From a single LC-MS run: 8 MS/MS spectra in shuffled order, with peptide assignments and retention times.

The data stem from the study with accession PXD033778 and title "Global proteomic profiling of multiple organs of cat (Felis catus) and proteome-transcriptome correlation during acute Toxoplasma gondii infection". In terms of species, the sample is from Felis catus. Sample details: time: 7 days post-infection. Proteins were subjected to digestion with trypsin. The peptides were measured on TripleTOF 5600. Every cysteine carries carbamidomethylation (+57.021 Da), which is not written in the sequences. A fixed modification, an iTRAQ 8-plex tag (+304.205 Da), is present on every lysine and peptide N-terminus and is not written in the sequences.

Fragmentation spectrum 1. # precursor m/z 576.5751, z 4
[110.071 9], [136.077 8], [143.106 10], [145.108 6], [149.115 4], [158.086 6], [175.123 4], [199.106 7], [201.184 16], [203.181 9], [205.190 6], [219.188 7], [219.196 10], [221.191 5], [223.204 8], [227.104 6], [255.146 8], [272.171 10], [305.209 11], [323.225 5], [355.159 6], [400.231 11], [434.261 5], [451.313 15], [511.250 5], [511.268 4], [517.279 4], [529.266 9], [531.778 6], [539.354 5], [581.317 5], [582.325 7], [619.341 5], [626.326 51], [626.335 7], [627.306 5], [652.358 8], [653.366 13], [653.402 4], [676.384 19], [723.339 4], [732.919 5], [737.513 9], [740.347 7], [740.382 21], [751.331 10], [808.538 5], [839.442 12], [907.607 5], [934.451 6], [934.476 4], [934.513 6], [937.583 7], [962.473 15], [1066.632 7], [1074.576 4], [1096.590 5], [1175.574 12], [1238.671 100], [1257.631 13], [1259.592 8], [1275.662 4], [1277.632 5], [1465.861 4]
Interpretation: KAEEGDLLVNPEQPR
Estimated confidence: 0.99
Peak identities: y(2)-17 at 255.146, y(2) at 272.171, cleaved tag at 305.209, int(PEQ) at 355.159, y(3) at 400.231, y(4)-18 at 511.268, y(4) at 529.266, y(11)^2 at 619.341, y(5) at 626.326, b(7)^2 at 676.384, y(6)-17 at 723.339, b(8)^2 at 732.919, b(1) at 737.513, y(6) at 740.382, b(2) at 808.538, y(7) at 839.442, y(8)-18 at 934.513, b(3) at 937.583, b(4) at 1066.632, b(6) at 1238.671
tR = 27.7 min

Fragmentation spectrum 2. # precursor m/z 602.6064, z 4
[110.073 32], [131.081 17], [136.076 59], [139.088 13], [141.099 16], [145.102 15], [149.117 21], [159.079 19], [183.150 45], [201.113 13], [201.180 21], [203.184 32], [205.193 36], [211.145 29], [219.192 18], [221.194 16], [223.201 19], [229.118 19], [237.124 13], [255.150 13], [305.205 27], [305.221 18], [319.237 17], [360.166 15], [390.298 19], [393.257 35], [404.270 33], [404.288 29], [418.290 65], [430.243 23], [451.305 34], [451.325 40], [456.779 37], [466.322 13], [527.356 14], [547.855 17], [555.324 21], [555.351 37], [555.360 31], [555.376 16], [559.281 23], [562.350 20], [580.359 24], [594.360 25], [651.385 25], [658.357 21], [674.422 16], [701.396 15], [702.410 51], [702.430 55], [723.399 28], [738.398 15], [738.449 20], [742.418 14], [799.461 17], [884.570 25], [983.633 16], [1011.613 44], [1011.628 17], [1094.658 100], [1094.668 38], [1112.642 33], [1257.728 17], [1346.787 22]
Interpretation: IHFPLVTYAPIISAEK
Estimated confidence: 0.99
Peak identities: immonium H at 110.073, immonium Y at 136.076, a(1) at 390.298, b(1) at 418.290, y(1) at 451.325, b(5)^2 at 456.779, a(2) at 527.356, b(2) at 555.360, y(2)-18 at 562.350, y(2) at 580.359, y(3) at 651.385, a(3) at 674.422, b(3) at 702.430, b(4) at 799.461, a(6) at 983.633, b(6) at 1011.628, b(7)-18 at 1094.668, b(8)-18 at 1257.728, b(9) at 1346.787
tR = 46.3 min

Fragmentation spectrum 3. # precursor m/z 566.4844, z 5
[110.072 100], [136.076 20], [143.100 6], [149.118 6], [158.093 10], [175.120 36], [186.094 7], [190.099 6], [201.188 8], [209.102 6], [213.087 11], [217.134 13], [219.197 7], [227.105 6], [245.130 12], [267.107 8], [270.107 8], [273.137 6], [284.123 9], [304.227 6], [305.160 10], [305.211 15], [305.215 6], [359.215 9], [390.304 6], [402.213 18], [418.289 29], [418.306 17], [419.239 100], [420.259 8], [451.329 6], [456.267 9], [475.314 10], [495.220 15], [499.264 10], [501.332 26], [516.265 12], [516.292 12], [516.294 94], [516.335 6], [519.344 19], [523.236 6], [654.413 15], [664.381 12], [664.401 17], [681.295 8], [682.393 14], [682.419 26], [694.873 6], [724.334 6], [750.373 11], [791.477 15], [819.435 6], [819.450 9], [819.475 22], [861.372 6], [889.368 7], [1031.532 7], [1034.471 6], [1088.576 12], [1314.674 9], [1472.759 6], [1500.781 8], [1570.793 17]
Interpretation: ITYHPDGPEGQAHEIDFTPPFR
Estimated confidence: 0.99
Peak identities: immonium H at 110.072, immonium Y at 136.076, y(1)-17 at 158.093, y(1) at 175.120, int(AH) at 209.102, int(PD) at 213.087, int(PF-28) at 217.134, int(PF) at 245.130, int(HE) at 267.107, int(PDG) at 270.107, int(GPE) at 284.123, y(2)-17 at 305.160, cleaved tag at 305.215, a(1) at 390.304, y(3)-17 at 402.213, b(1) at 418.289, y(3) at 419.239, int(HEID) at 495.220, y(4)-17 at 499.264, b(2)-18 at 501.332, y(4) at 516.292, b(2) at 519.344, a(3) at 654.413, b(3)-18 at 664.401, b(3) at 682.419, b(11)^2 at 750.373, a(4) at 791.477, b(4) at 819.475, b(6) at 1031.532, b(7) at 1088.576, b(9) at 1314.674, b(12) at 1570.793
tR = 36.7 min

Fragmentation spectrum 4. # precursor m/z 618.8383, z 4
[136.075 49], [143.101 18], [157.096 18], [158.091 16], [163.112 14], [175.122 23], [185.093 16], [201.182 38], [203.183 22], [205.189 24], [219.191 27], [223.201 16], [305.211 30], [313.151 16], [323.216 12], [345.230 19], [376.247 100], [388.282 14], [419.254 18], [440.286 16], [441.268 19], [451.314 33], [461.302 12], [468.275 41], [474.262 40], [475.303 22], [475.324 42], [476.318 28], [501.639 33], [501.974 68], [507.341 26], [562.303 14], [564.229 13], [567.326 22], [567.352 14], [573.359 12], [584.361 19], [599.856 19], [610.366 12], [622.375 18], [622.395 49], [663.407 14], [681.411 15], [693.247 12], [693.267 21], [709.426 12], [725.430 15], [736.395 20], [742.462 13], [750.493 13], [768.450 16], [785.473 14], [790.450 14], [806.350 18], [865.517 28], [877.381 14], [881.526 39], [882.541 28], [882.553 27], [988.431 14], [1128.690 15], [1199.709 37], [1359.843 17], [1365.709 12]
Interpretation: YLKPSQAAQAIENCDR
Estimated confidence: 0.90
Peak identities: immonium Y at 136.075, y(1)-17 at 158.091, y(1) at 175.122, int(PSQ) at 313.151, a(1) at 440.286, b(1) at 468.275, b(3)^2 at 507.341, y(4) at 564.229, b(6)^2 at 663.407, y(5) at 693.267, b(8)-18^2 at 725.430, y(6) at 806.350, y(7) at 877.381, b(11)-18^2 at 881.526, y(8)-17 at 988.431
tR = 30.9 min

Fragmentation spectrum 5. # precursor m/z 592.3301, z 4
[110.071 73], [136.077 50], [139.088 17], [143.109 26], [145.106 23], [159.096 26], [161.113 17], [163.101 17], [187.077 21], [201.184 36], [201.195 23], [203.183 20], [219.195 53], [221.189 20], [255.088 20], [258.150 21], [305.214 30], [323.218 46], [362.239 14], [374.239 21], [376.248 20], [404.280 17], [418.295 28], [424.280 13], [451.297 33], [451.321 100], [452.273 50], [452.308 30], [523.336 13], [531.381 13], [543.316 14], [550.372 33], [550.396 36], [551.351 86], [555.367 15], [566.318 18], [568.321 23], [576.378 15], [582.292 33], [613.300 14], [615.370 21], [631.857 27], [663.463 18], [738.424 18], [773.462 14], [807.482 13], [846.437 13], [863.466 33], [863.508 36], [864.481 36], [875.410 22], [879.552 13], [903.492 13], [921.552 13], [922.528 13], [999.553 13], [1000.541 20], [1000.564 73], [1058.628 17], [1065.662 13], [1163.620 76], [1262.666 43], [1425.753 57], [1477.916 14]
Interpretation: FVPSQHYVYMFLVK
Estimated confidence: 0.99
Peak identities: immonium H at 110.071, immonium Y at 136.077, cleaved tag at 305.214, a(1) at 424.280, y(1) at 451.321, b(1) at 452.273, y(2) at 550.396, b(2) at 551.351, b(8)^2 at 631.857, y(3) at 663.463, b(5) at 863.508, b(6) at 1000.541, b(7) at 1163.620, b(8) at 1262.666, b(9) at 1425.753
tR = 47.1 min

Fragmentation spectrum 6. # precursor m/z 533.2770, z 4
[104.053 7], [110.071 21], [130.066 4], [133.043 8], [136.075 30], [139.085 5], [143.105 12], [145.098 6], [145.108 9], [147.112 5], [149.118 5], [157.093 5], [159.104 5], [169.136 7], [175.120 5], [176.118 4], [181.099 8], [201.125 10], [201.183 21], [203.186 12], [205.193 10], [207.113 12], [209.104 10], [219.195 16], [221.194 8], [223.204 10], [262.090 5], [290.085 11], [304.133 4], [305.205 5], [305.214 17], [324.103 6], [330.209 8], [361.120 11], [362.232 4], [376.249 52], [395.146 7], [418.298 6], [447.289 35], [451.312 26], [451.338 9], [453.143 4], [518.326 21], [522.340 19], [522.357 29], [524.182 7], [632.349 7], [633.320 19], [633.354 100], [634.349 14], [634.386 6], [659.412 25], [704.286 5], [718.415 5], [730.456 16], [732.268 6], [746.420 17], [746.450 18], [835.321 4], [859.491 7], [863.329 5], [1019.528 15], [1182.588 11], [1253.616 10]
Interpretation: AAADLMAYCEAHAK
Estimated confidence: 0.99
Peak identities: immonium M at 104.053, immonium H at 110.071, immonium C(cam) at 133.043, immonium Y at 136.075, int(AH) at 209.104, cleaved tag at 305.214, int(YC) at 324.103, y(3)^2 at 330.209, int(CEA) at 361.120, b(1) at 376.249, b(2) at 447.289, y(1) at 451.312, int(YCE) at 453.143, b(3) at 518.326, y(2) at 522.357, int(AYCE) at 524.182, b(4) at 633.354, y(3) at 659.412, y(4) at 730.456, b(5) at 746.420, y(5) at 859.491, y(6) at 1019.528, y(7) at 1182.588, y(8) at 1253.616
tR = 33.4 min

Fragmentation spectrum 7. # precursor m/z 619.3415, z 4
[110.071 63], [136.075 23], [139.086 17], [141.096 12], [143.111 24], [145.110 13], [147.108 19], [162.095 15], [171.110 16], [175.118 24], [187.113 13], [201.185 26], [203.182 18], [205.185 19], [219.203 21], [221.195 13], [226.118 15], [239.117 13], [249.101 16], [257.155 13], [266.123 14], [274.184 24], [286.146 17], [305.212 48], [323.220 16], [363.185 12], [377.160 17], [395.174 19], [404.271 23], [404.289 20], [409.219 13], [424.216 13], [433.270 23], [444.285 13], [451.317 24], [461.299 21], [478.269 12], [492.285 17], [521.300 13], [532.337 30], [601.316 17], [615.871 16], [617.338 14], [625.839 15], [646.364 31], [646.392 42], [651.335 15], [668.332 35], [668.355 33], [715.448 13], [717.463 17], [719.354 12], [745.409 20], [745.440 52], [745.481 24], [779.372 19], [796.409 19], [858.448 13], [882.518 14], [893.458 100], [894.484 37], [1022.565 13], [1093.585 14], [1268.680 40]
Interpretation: VQNVHTGLDLTVPQHQEVR
Estimated confidence: 0.99
Peak identities: immonium H at 110.071, y(1) at 175.118, y(2) at 274.184, cleaved tag at 305.212, int(HTGL) at 409.219, b(6)^2 at 492.285, b(2) at 532.337, b(9)-18^2 at 625.839, b(3) at 646.392, y(5) at 668.355, b(4) at 745.440, y(6)-17 at 779.372, y(6) at 796.409, b(5) at 882.518, y(7) at 893.458, b(7)-18 at 1022.565, y(9) at 1093.585, b(9) at 1268.680
tR = 28.5 min

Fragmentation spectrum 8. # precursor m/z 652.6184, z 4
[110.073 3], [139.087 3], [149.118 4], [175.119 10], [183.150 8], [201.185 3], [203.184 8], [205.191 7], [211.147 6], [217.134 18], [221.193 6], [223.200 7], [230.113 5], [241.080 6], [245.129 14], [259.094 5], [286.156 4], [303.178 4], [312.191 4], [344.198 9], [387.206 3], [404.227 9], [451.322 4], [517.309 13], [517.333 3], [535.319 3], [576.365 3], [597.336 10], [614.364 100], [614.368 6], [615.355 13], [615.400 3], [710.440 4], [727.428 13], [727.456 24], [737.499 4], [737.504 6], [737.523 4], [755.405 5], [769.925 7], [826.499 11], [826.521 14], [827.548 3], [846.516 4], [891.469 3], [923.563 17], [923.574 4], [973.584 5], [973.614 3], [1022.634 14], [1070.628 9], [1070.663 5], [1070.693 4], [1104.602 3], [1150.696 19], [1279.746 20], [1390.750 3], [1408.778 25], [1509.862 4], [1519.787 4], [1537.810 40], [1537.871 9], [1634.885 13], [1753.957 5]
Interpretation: KGEVQEEEPFVLPLTQR
Estimated confidence: 0.99
Peak identities: y(1) at 175.119, int(PF-28) at 217.134, int(TQ) at 230.113, int(EE-18) at 241.080, int(PF) at 245.129, int(EE) at 259.094, y(2)-17 at 286.156, y(2) at 303.178, int(PLT) at 312.191, int(PFV) at 344.198, y(3)-17 at 387.206, y(3) at 404.227, y(4) at 517.309, y(5)-17 at 597.336, y(5) at 614.364, y(6) at 727.456, b(1) at 737.504, y(7) at 826.521, b(10)^2 at 891.469, b(3) at 923.574, y(8) at 973.584, b(4) at 1022.634, y(9) at 1070.628, b(5) at 1150.696, b(6) at 1279.746, b(7) at 1408.778, b(8) at 1537.810, b(9) at 1634.885
tR = 38.2 min